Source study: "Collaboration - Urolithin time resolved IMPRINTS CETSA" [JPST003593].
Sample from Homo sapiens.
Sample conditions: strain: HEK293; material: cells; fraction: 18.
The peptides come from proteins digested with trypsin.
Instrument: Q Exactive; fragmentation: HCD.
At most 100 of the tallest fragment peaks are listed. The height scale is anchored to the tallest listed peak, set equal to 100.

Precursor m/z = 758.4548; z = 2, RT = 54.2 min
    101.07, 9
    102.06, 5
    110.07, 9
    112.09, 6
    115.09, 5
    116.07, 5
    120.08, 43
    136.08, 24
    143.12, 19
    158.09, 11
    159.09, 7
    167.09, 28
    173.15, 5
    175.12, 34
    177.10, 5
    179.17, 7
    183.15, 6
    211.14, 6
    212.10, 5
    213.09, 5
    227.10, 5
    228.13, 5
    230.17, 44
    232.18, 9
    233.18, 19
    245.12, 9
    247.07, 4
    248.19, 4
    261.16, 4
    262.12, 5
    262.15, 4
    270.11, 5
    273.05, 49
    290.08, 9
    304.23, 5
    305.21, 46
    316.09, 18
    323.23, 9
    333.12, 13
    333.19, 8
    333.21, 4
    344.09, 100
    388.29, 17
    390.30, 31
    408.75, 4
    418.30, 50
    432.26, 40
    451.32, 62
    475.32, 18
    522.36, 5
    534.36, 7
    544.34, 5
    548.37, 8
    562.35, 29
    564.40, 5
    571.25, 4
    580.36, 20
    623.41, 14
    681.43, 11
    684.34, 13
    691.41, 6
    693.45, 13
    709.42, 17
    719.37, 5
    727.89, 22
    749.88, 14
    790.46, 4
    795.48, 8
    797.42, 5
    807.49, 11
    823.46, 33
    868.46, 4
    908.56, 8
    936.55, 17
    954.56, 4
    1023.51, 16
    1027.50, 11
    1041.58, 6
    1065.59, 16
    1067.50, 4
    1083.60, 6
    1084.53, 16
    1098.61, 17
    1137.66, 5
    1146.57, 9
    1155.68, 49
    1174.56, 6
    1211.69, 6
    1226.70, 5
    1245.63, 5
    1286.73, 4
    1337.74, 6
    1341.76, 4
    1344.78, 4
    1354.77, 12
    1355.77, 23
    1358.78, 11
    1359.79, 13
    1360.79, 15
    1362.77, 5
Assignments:
mz,ion
102.06,immonium E
120.08,immonium F
305.21,intact tag
390.30,a1
418.30,b1
451.32,y1
475.32,b2
534.36,a3
544.34,b3-H2O
562.35,b3
580.36,y2
681.43,a4
691.41,b4-H2O
693.45,y3
709.42,b4
790.46,y4-NH3
795.48,a5
807.49,y4
823.46,b5
908.56,a6
936.55,b6
954.56,y5
1041.58,y6
1065.59,b7
1098.61,y7
Suggested sequence: (tmtpro)-LGSFNLEK(tmtpro)
Probability: 0.99
PTMs: a TMTpro tag on the N-terminus and a TMTpro tag on K8; Monoisotopic mass: 1514.8954 Da; Mass error: -0.2 ppm; Intensity explained: 34%; Backbone bonds with an ion: 7 of 7; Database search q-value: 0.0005; Measured neutral mass: 1514.895 Da